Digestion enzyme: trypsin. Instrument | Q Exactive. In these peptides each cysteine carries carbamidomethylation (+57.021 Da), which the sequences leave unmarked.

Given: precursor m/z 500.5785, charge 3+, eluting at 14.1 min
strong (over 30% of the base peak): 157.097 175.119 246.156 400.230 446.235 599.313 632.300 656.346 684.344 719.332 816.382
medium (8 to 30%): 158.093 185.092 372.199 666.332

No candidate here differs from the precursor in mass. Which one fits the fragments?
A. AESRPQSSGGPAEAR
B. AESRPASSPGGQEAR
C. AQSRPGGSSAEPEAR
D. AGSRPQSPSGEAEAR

Selected: D, AGSRPQSPSGEAEAR.

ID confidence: 99%
Peak labels: 175.119 y(1)+, 246.156 y(2)+, 446.235 y(4)+, 632.300 y(6)+, 719.332 y(7)+, 816.382 y(8)+, 372.199 b(4)+, 684.344 b(7)+, 158.093 y(1)-NH3+, 666.332 b(7)-H2O+, 656.346 a(7)+, 157.097 internal SP-CO, 185.092 internal SP